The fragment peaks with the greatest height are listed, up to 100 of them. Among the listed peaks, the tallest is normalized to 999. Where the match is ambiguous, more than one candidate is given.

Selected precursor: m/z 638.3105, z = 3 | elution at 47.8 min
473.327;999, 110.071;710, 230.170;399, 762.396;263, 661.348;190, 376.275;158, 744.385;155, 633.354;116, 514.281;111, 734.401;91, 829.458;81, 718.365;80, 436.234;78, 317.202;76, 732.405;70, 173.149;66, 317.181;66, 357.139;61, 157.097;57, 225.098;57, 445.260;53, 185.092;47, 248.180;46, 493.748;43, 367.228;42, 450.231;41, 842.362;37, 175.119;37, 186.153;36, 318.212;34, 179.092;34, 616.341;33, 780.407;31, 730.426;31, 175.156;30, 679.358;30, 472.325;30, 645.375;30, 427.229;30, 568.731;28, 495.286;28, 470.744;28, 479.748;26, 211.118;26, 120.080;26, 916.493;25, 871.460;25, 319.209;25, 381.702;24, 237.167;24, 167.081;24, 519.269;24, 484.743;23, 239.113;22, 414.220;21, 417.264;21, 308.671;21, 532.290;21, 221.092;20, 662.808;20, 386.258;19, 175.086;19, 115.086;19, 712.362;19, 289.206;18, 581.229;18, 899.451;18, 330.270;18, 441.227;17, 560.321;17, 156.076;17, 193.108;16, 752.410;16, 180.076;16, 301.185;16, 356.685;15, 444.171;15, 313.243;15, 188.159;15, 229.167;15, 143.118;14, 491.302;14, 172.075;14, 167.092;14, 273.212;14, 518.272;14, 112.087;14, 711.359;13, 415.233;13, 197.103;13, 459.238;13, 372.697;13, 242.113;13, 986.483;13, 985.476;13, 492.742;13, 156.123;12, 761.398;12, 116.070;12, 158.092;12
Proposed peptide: [+229.1629]-SQSFTHS[+79.9663]PSGDPK[+229.1629]
Confidence in the match: low, 55%
Competing matches: [+229.1629]-SQSFT[+79.9663]HSPSGDPK[+229.1629] (very low, 35%); [+229.1629]-SQS[+79.9663]FTHSPSGDPK[+229.1629] (very low, 10%)
The peaks do not settle the modification site.
Organism: Homo sapiens
Measured neutral mass: 1911.910 Da
Fragment assignments (best match):
376.275 y1
473.327 y2
237.167 y2^2
645.375 y4
732.405 y5
829.458 y6
415.233 y6^2
317.202 b1
445.260 b2
532.290 b3
679.358 b4
780.407 b5
459.238 b6^2
518.272 y8-H3PO4^2
514.281 b3-H2O
661.348 b4-H2O
762.396 b5-H2O
899.451 b6-H2O
450.231 b6-H2O^2
986.483 b7-H3PO4
493.748 b7-H3PO4^2
289.206 a1
417.264 a2
752.410 a5
157.097 int. PS-CO
167.081 int. PS-H2O
185.092 int. PS
211.118 int. TH-CO
239.113 int. TH
242.113 int. PSG
357.139 int. PSGD
110.071 H immonium
120.080 F immonium
230.170 whole tag

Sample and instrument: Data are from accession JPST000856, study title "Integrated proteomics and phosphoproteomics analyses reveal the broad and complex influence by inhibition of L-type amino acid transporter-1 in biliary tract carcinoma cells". The sample originates from Homo sapiens. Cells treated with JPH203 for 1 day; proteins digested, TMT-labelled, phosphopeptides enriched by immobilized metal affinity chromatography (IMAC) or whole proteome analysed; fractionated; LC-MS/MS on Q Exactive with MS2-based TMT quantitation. Recorded for this sample: strain: HuCCT1; material: biliary tract cancer cells; extract: IMAC phosphopeptide enrichment. Proteolysis was carried out with trypsin. Instrument: Q Exactive.